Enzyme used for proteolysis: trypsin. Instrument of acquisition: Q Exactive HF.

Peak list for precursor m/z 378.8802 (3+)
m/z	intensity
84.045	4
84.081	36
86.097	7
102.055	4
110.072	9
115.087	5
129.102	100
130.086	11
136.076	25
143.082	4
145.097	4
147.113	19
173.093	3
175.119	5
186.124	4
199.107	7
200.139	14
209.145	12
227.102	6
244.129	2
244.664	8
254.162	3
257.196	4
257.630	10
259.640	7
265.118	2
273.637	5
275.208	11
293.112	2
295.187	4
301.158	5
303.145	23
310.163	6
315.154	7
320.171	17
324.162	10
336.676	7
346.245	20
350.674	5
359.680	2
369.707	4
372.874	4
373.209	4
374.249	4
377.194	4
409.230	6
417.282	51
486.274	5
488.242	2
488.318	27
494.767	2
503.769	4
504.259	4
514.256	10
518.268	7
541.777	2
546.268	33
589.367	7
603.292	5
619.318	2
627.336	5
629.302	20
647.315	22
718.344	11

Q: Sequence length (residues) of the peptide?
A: The peptide has 10 residues.

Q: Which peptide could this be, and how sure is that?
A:
* YRPETAAAKK	0.99

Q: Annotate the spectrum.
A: y(1) 147.113; y(2) 275.208; y(3) 346.245; y(4) 417.282; y(4)²⁺ 209.145; y(5) 488.318; y(5)²⁺ 244.664; y(6) 589.367; y(6)²⁺ 295.187; b(2) 320.171; b(4) 546.268; b(4)²⁺ 273.637; b(5) 647.315; b(5)²⁺ 324.162; b(6)²⁺ 359.680; b(9)²⁺ 494.767; y(1)-H2O 129.102; y(1)-NH3 130.086; y(2)-H2O 257.196; b(2)-NH3 303.145; b(5)-H2O 629.302; b(5)-H2O²⁺ 315.154; b(6)-H2O²⁺ 350.674; a(5) 619.318; prec-H2O³⁺ 372.874; prec-NH3³⁺ 373.209; int AA-CO 115.087; int AA 143.082; int TA-CO 145.097; int TA 173.093; int PE-CO 199.107; int AK 200.139; int PE 227.102; int TAA 244.129; int RP 254.162; immonium E-H2O 84.045; immonium K-NH3 84.081; immonium E 102.055; immonium Y 136.076